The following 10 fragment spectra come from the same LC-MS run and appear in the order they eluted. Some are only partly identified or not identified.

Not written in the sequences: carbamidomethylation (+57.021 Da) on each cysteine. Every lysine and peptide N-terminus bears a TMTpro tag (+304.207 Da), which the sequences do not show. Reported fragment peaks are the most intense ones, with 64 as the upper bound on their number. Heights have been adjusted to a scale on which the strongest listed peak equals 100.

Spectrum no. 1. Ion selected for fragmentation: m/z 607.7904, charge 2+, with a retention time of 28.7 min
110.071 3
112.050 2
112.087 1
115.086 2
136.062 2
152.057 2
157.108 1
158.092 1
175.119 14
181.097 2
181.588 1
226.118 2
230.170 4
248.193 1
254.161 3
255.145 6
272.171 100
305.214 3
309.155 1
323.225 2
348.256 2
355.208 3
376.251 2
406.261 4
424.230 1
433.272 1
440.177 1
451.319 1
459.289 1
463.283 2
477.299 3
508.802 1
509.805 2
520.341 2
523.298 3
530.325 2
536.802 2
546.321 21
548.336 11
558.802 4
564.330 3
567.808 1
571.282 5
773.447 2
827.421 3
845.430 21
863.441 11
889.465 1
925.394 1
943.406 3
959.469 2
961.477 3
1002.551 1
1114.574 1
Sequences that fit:
#1 TGT(+79.97)PSDPR - firm
Order not shown by the fragments: P4-D6
Ions assigned:
immonium R-NH3: 112.09
y1-H2O: 157.11
y1-NH3: 158.09
y1: 175.12
y2-H2O: 254.16
y2-NH3: 255.15
y2: 272.17
tag ion: 305.21
b1: 406.26
b2: 463.28
b3-H3PO4: 546.32
precursor-H3PO4^2: 558.80
y5: 571.28
b6-H3PO4: 845.43
b6-H2O: 925.39
b6: 943.41

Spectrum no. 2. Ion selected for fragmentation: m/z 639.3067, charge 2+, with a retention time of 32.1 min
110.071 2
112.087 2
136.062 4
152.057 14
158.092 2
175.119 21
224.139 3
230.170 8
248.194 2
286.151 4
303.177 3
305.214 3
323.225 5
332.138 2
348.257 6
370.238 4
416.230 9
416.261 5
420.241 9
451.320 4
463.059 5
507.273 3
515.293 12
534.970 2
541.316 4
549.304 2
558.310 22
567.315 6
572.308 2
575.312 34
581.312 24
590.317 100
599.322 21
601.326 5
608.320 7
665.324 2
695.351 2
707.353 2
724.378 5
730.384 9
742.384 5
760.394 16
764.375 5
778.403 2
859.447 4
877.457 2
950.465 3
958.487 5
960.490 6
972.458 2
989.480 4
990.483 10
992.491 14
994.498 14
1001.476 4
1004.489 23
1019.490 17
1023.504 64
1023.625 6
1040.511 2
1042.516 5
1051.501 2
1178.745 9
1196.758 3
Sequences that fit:
#1 DSTSS(+79.97)LQR - good
Protein: Inactive rhomboid protein 1 (Rhbdf1, Q6PIX5)
Organism: Mus musculus
Order not shown by the fragments: none
Ions assigned:
immonium R-NH3: 112.09
y1-NH3: 158.09
y1: 175.12
y2-NH3: 286.15
y2: 303.18
tag ion: 305.21
y3: 416.26
b1: 420.24
b2: 507.27
precursor-H3PO4^2: 590.32
b3: 608.32
b4: 695.35
y7-H3PO4: 760.39
b5-H3PO4: 764.38
b6-H3PO4: 877.46

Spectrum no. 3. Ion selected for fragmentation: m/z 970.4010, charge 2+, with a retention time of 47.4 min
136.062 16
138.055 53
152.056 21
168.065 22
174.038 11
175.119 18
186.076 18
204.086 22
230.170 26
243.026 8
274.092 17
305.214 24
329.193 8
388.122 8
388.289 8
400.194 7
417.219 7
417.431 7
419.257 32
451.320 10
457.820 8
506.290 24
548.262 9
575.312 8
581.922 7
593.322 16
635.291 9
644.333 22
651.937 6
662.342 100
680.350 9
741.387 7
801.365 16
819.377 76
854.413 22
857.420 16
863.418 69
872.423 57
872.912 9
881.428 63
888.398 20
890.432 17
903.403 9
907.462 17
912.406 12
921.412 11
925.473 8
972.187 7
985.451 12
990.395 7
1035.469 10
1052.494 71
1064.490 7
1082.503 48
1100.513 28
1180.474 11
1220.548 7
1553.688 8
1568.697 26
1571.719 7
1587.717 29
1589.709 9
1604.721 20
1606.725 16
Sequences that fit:
#1 NSSS(+79.97)PPS(+79.97)PSSMNQR - good
Protein: Interferon regulatory factor 2-binding protein 2 (Irf2bp2, E9Q1P8)
Organism: Mus musculus
Order not shown by the fragments: P5-S7, P8-S9, N12-Q13
Ions assigned:
y1: 175.12
tag ion: 305.21
y3-NH3: 400.19
y3: 417.22
b1: 419.26
b2: 506.29
y4: 548.26
b3-H2O: 575.31
b3: 593.32
y5: 635.29
b4-H3PO4: 662.34
y7-H2O: 801.37
y7: 819.38
y8-H3PO4: 888.40
precursor-H3PO4^2: 921.41
y9-H3PO4: 985.45
y10-H3PO4: 1082.50
y10: 1180.47

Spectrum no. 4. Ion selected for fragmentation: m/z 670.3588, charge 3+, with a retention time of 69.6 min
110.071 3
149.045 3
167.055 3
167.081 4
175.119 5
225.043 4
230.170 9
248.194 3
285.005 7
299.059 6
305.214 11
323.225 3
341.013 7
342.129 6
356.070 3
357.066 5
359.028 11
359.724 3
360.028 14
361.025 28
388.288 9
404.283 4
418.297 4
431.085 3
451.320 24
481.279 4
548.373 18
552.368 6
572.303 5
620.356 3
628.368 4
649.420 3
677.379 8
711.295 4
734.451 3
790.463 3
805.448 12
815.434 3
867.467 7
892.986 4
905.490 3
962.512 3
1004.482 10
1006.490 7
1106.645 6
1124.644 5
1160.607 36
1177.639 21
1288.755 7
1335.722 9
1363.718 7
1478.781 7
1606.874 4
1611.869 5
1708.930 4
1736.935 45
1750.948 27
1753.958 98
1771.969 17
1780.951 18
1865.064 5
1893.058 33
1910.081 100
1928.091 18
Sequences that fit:
#1 RTQDRFS(+79.97)WPK - good
Protein: AHNAK nucleoprotein 2 (Ahnak2, A0A7N9VR94)
Organism: Mus musculus
Order not shown by the fragments: R1-D4, F6-S7
Ions assigned:
tag ion: 305.21
y1: 451.32
b5^2: 481.28
y2: 548.37
y3: 734.45
b4: 805.45
y6-H3PO4: 1106.65
b7-H3PO4: 1177.64
b8-H3PO4: 1363.72

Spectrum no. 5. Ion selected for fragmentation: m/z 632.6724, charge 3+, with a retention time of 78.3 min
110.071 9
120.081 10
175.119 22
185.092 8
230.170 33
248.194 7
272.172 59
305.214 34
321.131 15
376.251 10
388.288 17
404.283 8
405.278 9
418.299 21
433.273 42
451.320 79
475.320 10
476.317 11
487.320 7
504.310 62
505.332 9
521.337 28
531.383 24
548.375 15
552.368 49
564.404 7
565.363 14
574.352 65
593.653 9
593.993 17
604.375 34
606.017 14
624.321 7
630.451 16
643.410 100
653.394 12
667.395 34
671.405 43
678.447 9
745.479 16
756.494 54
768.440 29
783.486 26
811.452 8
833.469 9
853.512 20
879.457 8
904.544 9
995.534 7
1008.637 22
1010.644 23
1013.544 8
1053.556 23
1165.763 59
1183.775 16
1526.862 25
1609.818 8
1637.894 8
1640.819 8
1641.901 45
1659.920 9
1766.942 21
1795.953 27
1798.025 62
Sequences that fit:
#1 LLVDNQGLSGRS(+79.97)PR - good
Protein: SAM and SH3 domain-containing protein 1 (Sash1, P59808)
Organism: Mus musculus
Order not shown by the fragments: N5-S12
Ions assigned:
y1: 175.12
y2: 272.17
tag ion: 305.21
b1: 418.30
b2: 531.38
b3: 630.45
b4: 745.48
y8-H3PO4: 811.45
y10-H3PO4: 1053.56
b12-H3PO4: 1526.86

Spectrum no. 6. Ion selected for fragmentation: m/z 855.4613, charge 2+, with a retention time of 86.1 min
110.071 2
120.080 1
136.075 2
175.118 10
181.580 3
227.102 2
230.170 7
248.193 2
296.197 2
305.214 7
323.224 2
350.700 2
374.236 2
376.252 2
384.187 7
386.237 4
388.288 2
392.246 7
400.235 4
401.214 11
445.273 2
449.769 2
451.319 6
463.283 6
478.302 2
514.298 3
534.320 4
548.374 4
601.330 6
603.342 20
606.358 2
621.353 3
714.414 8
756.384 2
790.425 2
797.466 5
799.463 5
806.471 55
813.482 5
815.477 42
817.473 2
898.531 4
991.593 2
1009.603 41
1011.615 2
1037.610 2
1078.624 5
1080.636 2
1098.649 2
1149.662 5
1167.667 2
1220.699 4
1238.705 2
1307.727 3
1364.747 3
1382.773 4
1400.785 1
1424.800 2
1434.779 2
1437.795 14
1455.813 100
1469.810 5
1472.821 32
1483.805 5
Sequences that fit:
#1 SAAS(+79.97)PVVISIPER - firm
Protein: Protein SON (Son, Q9QX47)
Organism: Mus musculus
Order not shown by the fragments: P5-V6, P11-E12
Ions assigned:
y1: 175.12
int PE: 227.10
int PVV: 296.20
tag ion: 305.21
y3-NH3: 384.19
b1: 392.25
y3: 401.21
b2-H2O: 445.27
b2: 463.28
y4: 514.30
b3: 534.32
y5: 601.33
b4-H3PO4: 603.34
y6: 714.41
b6-H3PO4: 799.46
precursor-H3PO4^2: 806.47
y7: 813.48
b7-H3PO4: 898.53
y9-H2O: 991.59
y9: 1009.60
b8-H3PO4: 1011.62
y10-H3PO4: 1078.62
b9-H3PO4: 1098.65
y11-H3PO4: 1149.66
y12-H3PO4: 1220.70

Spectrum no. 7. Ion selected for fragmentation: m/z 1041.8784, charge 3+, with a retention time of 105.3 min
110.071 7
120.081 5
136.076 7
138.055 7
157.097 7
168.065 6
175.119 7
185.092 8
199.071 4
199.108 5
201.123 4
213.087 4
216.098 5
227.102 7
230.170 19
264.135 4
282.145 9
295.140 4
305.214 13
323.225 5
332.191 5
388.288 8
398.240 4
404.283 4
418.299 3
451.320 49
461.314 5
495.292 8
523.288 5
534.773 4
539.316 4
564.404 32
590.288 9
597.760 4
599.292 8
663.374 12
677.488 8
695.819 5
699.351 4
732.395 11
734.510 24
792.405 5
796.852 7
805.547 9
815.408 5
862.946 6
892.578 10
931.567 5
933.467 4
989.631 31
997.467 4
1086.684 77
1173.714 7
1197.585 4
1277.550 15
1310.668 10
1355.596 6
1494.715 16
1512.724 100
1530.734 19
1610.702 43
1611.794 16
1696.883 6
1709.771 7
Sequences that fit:
#1 RSDSS(+79.97)GGYTLSDVIQSPPSAGLLK - tentative
#2 RSDS(+79.97)SGGYTLSDVIQSPPSAGLLK - tentative
Protein: Inhibitor of Bruton tyrosine kinase (Ibtk, Q6ZPR6)
Organism: Mus musculus
Ions assigned, assuming the first:
immonium Y: 136.08
int SP-CO: 157.10
int SP: 185.09
int LS: 201.12
int QS: 216.10
int SPP-H2O: 264.14
int SPP: 282.15
tag ion: 305.21
b3^2: 332.19
y1: 451.32
b1: 461.31
int PPSAGL: 523.29
int PSAGLL: 539.32
y2: 564.40
b8^2: 597.76
b9-H3PO4^2: 599.29
b3: 663.37
y3: 677.49
b10-H2O^2: 695.82
b11-H3PO4^2: 699.35
b4-H2O: 732.40
y4: 734.51
b12-H2O^2: 796.85
y5: 805.55
b14-H3PO4^2: 862.95
y6: 892.58
b7-H3PO4: 933.47
y7: 989.63
y8: 1086.68
y9: 1173.71
b9-H3PO4: 1197.59
b9-H2O: 1277.55
b10-H3PO4: 1310.67
b12-H3PO4: 1512.72
b12: 1610.70
b13-H3PO4: 1611.79
b13: 1709.77

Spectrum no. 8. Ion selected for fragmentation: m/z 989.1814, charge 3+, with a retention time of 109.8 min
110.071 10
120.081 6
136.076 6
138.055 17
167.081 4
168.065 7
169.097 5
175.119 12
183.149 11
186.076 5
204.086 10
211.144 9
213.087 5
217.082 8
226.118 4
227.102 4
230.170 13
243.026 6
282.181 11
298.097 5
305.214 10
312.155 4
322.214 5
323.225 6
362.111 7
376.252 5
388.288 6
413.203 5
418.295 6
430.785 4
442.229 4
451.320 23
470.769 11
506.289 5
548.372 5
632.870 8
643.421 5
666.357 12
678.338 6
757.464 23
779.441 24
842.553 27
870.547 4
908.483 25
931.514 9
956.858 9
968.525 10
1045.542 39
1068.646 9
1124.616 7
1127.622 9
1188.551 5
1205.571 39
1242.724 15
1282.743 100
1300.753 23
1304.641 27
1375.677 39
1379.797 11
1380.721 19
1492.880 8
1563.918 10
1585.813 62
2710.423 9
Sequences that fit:
#1 RLS(+79.97)NLPTVDPIAVCHELYNTIR - firm
Protein: Protein polybromo-1 (Pbrm1, Q8BSQ9)
Organism: Mus musculus
Order not shown by the fragments: R1-L5, P6-D9, P10-I11, Y18-I21
Ions assigned:
immonium H: 110.07
immonium Y: 136.08
y1: 175.12
int LP-CO: 183.15
int LP: 211.14
int DP: 213.09
int PIA: 282.18
int CH: 298.10
tag ion: 305.21
int VDP: 312.16
b3-H3PO4^2: 322.21
int PTVD: 413.20
b3-H3PO4: 643.42
y5: 666.36
int PIAVCH: 678.34
b4-H3PO4: 757.46
y6: 779.44
b5-H3PO4: 870.55
y7: 908.48
b5: 968.53
y8: 1045.54
b7-H3PO4: 1068.65
y9-NH3: 1188.55
y9: 1205.57
b9-H3PO4: 1282.74
y10: 1304.64
y11: 1375.68
b10-H3PO4: 1379.80
b9: 1380.72
b11-H3PO4: 1492.88
b12-H3PO4: 1563.92
y13: 1585.81

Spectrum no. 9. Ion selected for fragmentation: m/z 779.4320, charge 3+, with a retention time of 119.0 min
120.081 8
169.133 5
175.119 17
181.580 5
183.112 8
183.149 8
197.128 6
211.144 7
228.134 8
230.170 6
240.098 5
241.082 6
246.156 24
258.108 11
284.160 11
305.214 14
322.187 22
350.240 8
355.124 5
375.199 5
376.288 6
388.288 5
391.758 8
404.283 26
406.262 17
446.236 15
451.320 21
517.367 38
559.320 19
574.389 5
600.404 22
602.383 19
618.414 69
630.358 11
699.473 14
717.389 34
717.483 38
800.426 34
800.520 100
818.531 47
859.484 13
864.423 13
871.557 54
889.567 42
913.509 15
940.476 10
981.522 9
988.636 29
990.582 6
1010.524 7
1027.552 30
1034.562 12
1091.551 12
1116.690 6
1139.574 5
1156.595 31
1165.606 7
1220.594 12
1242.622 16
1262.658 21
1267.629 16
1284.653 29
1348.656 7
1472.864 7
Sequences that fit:
#1 VLTVTAVQENLM(+15.99)SALAEAR - firm
Protein: Trifunctional purine biosynthetic protein adenosine-3 (Gart, Q64737)
Organism: Mus musculus
Order not shown by the fragments: N10-L11
Ions assigned:
y1: 175.12
int VQ: 228.13
int QE-H2O: 240.10
y2: 246.16
int QE: 258.11
tag ion: 305.21
y3: 375.20
a1: 376.29
b1: 404.28
y4: 446.24
b2: 517.37
y5: 559.32
b3-H2O: 600.40
b3: 618.41
y6: 630.36
b4-H2O: 699.47
y7: 717.39
b4: 717.48
y8-CH4SO: 800.43
b5-H2O: 800.52
b5: 818.53
y8: 864.42
b6-H2O: 871.56
b6: 889.57
y9-CH4SO: 913.51
b7: 988.64
y10-CH4SO: 1027.55
y10: 1091.55
b8: 1116.69
y11-CH4SO: 1156.60
y11: 1220.59
y12-CH4SO: 1284.65
y12: 1348.66
b11: 1472.86

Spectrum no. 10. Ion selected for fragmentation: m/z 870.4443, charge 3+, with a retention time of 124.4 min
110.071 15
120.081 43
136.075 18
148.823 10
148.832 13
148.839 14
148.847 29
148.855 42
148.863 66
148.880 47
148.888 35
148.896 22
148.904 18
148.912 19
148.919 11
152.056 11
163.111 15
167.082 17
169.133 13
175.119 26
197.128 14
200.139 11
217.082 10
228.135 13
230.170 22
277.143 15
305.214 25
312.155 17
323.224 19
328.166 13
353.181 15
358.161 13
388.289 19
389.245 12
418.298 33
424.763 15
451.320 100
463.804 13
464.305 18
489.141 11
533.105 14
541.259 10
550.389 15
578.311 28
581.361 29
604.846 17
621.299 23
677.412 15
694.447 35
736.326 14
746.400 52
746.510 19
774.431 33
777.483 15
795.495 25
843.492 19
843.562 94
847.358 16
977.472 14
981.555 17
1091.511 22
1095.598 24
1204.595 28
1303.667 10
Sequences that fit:
#1 IYLTADNLVLNLQDES(+79.97)FTR - fair
#2 IYLTADNLVLNLQDESFT(+79.97)R - speculative
Protein: Prohibitin-2 (Phb2, O35129)
Organism: Mus musculus
Ions assigned, assuming the first:
immonium F: 120.08
immonium Y: 136.08
y1: 175.12
tag ion: 305.21
b1: 418.30
b2: 581.36
y5-H3PO4: 621.30
b3: 694.45
y6-H3PO4: 736.33
b4-H2O: 777.48
b4: 795.50
y8-H3PO4: 977.47
b6: 981.56
y9-H3PO4: 1091.51
b7: 1095.60
y10-H3PO4: 1204.60
y11-H3PO4: 1303.67

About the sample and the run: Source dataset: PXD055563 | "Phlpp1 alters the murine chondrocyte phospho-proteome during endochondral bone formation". Material from Mus musculus was analysed. Sample details: material: chondrocytes; extract: phosphopeptide enriched (Fe-NTA); fraction: 05. The proteins underwent trypsin digestion. Which instrument? Orbitrap Fusion Lumos.